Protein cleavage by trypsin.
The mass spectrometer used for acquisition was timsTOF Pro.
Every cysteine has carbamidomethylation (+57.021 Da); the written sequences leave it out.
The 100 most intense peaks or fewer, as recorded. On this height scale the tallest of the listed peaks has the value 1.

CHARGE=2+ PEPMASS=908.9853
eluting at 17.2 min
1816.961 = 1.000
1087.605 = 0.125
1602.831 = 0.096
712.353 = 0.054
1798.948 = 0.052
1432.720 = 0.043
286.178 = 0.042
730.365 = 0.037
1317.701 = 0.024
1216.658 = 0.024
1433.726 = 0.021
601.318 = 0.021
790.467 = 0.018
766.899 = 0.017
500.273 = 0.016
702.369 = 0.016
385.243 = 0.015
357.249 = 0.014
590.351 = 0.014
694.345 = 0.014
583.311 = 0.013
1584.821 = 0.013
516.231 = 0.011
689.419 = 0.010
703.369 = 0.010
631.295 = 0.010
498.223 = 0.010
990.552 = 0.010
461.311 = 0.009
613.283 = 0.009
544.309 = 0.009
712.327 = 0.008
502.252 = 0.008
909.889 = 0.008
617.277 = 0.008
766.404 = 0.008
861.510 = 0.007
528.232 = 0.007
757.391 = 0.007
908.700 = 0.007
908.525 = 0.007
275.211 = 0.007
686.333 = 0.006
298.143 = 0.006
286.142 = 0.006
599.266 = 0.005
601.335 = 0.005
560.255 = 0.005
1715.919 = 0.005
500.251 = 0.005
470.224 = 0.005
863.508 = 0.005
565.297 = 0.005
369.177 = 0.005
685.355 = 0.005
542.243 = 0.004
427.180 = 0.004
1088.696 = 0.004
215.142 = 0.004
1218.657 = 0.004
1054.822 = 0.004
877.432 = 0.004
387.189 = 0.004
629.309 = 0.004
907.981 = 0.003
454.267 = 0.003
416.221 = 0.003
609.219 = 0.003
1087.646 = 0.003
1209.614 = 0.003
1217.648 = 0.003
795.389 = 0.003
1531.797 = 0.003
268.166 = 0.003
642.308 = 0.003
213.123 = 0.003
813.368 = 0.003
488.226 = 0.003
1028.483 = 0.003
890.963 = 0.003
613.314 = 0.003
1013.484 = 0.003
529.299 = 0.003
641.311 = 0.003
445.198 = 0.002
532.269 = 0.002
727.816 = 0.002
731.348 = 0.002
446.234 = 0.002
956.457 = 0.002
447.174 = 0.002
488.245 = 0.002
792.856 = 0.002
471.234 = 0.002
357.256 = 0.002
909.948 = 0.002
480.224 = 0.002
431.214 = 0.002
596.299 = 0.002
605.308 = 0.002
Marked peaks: b2 at 215.142; b3-H2O at 268.166; y2 at 275.211; int AVD at 286.142; b3 at 286.178; int PEA at 298.143; y3-NH3 at 357.249; b4 at 385.243; int AVDT at 387.189; int VDTE at 445.198; y4 at 461.311; b5 at 500.273; y10 2+ at 544.309; b6-H2O at 583.311; y5 at 590.351; b6 at 601.318; y6 at 689.419; a7 at 702.369; a7 isotope at 703.369; b7-H2O at 712.353; b7 at 730.365; y14-H2O 2+ at 757.391; y14 2+ at 766.404; y7 at 790.467; y8 at 861.510; b9 at 956.457; y9 at 990.552; y10 at 1087.605; b12-H2O at 1209.614; y11 at 1216.658; y12 at 1317.701; y13 at 1432.720; y13 isotope at 1433.726; y14 at 1531.797; y15-H2O at 1584.821; y15 at 1602.831; y16 at 1715.919; prec at 1816.961
Sequences that fit:
1. TIAVDTEPEATVESVKK (very high)
Modified residues: none
Theoretical neutral mass: 1815.9466 Da
Error: +5.2 ppm
Matched intensity: 84%
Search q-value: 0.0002
Neutral mass: 1815.956 Da
Order not shown by the fragments: S14-V15